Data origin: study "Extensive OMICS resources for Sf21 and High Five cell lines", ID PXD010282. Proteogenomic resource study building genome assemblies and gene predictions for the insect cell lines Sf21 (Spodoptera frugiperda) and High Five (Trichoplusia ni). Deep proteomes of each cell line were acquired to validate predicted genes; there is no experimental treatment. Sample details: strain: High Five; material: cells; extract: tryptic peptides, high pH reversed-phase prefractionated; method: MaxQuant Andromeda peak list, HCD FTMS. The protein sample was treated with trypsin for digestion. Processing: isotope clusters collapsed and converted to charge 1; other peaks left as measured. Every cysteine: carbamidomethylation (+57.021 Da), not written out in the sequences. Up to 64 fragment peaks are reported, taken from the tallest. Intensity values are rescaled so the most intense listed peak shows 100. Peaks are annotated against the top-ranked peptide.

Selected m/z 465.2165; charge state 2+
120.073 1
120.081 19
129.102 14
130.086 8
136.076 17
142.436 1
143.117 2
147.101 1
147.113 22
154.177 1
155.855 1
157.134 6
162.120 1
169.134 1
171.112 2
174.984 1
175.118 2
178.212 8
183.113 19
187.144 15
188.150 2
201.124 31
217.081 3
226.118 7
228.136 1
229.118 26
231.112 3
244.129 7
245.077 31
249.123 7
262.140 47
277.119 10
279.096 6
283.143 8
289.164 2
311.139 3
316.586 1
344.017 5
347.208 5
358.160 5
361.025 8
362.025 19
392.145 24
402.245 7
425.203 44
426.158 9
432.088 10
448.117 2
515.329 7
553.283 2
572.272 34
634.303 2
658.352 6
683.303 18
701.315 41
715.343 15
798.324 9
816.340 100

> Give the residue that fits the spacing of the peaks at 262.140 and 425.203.
They sit 163.063 apart, and that matches tyrosine (Y) (residue mass 163.063).

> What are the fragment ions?
- y1 +K, 147.11
- y2 +D, 262.14
- y3 +Y, 425.20
- y4 +F, 572.27
- y5 +E, 701.32
- y6 +D, 816.34
- b2 +LD, 229.12
- b3 +E, 358.16
- y1-H2O, 129.10
- y1-NH3, 130.09
- y2-H2O, 244.13
- y5-H2O, 683.30
- y6-H2O, 798.32
- a2, 201.12
- int(DE-CO), 217.08
- int(DE), 245.08
- int(EF-CO), 249.12
- int(EF), 277.12
- int(YD), 279.10
- int(FY-CO), 283.14
- int(FY), 311.14
- int(DEF), 392.15
- imm F, 120.08
- imm Y, 136.08

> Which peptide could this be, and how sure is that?
1. LDEFYDK | high